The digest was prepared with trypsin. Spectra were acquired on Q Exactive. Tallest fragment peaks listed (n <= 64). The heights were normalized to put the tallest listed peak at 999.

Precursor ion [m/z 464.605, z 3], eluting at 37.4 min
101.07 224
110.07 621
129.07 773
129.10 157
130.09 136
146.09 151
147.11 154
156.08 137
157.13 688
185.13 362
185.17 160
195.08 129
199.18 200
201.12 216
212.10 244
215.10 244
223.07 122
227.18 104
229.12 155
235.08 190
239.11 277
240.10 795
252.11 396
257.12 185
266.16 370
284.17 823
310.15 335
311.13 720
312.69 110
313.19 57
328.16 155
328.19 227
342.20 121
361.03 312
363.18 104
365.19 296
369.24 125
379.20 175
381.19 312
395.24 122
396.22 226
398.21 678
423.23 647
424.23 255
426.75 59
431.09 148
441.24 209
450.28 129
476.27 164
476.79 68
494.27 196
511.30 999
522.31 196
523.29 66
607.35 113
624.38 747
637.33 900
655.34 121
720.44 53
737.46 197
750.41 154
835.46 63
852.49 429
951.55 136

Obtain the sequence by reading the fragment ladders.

Neutral precursor mass: 1390.793 Da, from m/z 464.605 at charge 3+.

y series, C-terminal end first, starting from the mass of water plus a proton (19.018):
y1 147.11: +128.09 = K
y2 284.17: +137.06 = H
y3 398.21: +114.04 = N
y4 511.30: +113.09 = L/I
y5 624.38: +113.08 = L/I
y6 737.46: +113.08 = L/I
y7 852.49: +115.03 = D
y8 951.55: +99.06 = V
From the final y ion to the full peptide (MH+): 440.25 = an unresolved gap

b series, N-terminal end first, starting from the mass of a proton (1.007):
b2 257.12: +256.11 = perhaps Q + Q
b3 328.16: +71.04 = A
b4 441.24: +113.08 = L/I
b6 655.34: +214.10 = tentatively D + V, order unknown

So far the sequence reads {256.11}ALVDLLLNHK, with masses in place of the unread parts. Read L as L or I.

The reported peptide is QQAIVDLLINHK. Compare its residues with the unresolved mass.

QQ accounts for the 256.11 gap (calc. 256.117).
Calculated mass 1390.793 Da; observed 1390.793 Da.

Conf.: confident
Fragment ions:
- 101.07: a1
- 110.07: imm(H)
- 129.10: y1-H2O
- 130.09: y1-NH3
- 147.11: y1
- 157.13: int AI-CO
- 185.13: int AI
- 199.18: int LL-CO
- 201.12: int DL-CO
- 215.10: int VD
- 227.18: int LL
- 229.12: int DL
- 239.11: b2-H2O
- 240.10: b2-NH3
- 252.11: int NH
- 257.12: b2
- 266.16: y2-H2O
- 284.17: y2
- 310.15: b3-H2O
- 311.13: b3-NH3
- 312.69: y5²⁺
- 328.16: b3
- 328.19: int IVD
- 342.20: int DLL
- 365.19: int INH
- 369.24: y6²⁺
- 381.19: y3-NH3
- 398.21: y3
- 423.23: b4-H2O
- 426.75: y7²⁺
- 441.24: b4
- 494.27: y4-NH3
- 511.30: y4
- 522.31: b5-H2O
- 523.29: b5-NH3
- 607.35: y5-NH3
- 624.38: y5
- 637.33: b6-H2O
- 655.34: b6
- 720.44: y6-NH3
- 737.46: y6
- 750.41: b7-H2O
- 835.46: y7-NH3
- 852.49: y7
- 951.55: y8